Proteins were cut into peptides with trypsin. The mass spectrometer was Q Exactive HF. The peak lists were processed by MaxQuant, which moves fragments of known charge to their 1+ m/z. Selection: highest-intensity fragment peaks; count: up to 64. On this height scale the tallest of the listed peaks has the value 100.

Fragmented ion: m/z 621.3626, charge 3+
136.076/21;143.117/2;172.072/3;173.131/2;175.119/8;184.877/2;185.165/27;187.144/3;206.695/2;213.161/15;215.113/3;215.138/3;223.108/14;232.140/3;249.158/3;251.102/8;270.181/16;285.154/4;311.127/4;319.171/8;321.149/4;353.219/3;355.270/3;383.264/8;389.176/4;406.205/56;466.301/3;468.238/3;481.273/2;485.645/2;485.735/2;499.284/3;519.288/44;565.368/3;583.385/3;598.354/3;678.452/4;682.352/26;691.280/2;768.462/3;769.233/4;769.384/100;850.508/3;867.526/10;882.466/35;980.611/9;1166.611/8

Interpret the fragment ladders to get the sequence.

The precursor sits at m/z 621.3626 with charge 3+, so the neutral mass is 1861.066 Da.

y fragments, read from the C-terminus, starting with one water and one proton (19.018):
y1 175.119: +156.101 = R
y2 232.140: +57.021 = G
y3 319.171: +87.031 = S
y4 406.205: +87.034 = S
y5 519.288: +113.083 = L/I
y6 682.352: +163.064 = Y
y7 769.384: +87.032 = S
y8 882.466: +113.082 = L/I
y ion 1166.611: +284.145 = maybe F + H, or Q + R; order not shown
Step from the final y ion to the whole peptide (MH+): 695.46 = an unassigned stretch

Reading the b ions from the N-terminus, with a proton (1.007) as the start:
b2 213.161: +212.154 = maybe L/I + V; order not shown
b3 270.181: +57.020 = G
b4 383.264: +113.083 = L/I
b6 583.385: +200.121 = maybe L/I + S, or T + V; order not shown
b ion 867.526: +284.141 = maybe F + H, or Q + R; order not shown
b ion 980.611: +113.085 = L/I

Joining the ladders at b 583.385 and y 1166.611: 113.08 = L/I
Joining the ladders at b 867.526 and y 1166.611: 171.06 = maybe G + N; order not shown

Together the steps give {212.154}GL{200.121}L{171.06}LLSYLSSGR, with each open stretch written as its mass. Any L could be I.

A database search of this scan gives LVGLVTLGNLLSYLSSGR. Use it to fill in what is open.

LV weighs 212.152, for the gap of 212.154.
VT weighs 200.116, for the gap of 200.121.
GN weighs 171.064, for the gap of 171.06.
Calculated mass 1861.067 Da; observed 1861.066 Da.

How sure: 99%
Matched peaks: [(136.076, "Imm-Y"), (172.072, "int GN"), (175.119, "y1"), (185.165, "a2"), (187.144, "int TL-CO"), (213.161, "b2"), (215.113, "y2-NH3"), (215.138, "int TL"), (223.108, "int SY-CO"), (232.140, "y2"), (251.102, "int SY"), (270.181, "b3"), (285.154, "int LGN"), (319.171, "y3"), (355.270, "a4"), (383.264, "b4"), (389.176, "y4-NH3"), (406.205, "y4"), (519.288, "y5"), (565.368, "b6-H2O"), (583.385, "b6"), (678.452, "b7-H2O"), (682.352, "y6"), (769.384, "y7"), (850.508, "b9-NH3"), (867.526, "b9"), (882.466, "y8"), (980.611, "b10"), (1166.611, "y11")]